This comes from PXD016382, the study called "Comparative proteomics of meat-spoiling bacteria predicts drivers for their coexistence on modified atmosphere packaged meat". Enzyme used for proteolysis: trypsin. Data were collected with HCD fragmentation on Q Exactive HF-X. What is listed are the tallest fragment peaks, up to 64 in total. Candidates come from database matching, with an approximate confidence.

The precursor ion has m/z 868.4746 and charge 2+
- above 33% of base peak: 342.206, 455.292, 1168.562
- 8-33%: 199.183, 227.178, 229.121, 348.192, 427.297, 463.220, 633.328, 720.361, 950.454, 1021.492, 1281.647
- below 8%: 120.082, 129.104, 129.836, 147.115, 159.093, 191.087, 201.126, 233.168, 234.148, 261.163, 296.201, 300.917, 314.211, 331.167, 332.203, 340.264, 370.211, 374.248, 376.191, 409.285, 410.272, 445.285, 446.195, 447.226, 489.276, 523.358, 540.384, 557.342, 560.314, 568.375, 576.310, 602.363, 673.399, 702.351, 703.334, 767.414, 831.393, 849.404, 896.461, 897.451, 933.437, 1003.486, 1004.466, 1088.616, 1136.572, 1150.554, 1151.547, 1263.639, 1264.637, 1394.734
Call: IDLIIFATESGIDNSK [0.99]
Mods: none
Formula: C77H126N18O27
Calculated mass: 1734.9040 Da
Bonds covered: 14 of 15
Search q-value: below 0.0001
Stretches of unproven order: I1-D2
Identified fragments:
Imm-F	120.082
y1-H2O	129.104
y1	147.115
internal-LI-CO	199.183
a2	201.126
internal-LI	227.178
b2	229.121
internal-IF-CO	233.168
y2	234.148
internal-IF	261.163
a3	314.211
y3-NH3	331.167
internal-IFA	332.203
internal-LII	340.264
b3	342.206
y3	348.192
internal-IIF	374.248
a4	427.297
internal-IIFA	445.285
y4-NH3	446.195
b4	455.292
y4	463.220
a5	540.384
b5	568.375
y5	576.310
y6	633.328
y7-H2O	702.351
y7-NH3	703.334
y7	720.361
y8-H2O	831.393
y8	849.404
y9	950.454
y10-H2O	1003.486
y10-NH3	1004.466
y10	1021.492
y11-H2O	1150.554
y11-H2O isotope	1151.547
y11	1168.562
y12-H2O	1263.639
y12-H2O isotope	1264.637
y12	1281.647
y13	1394.734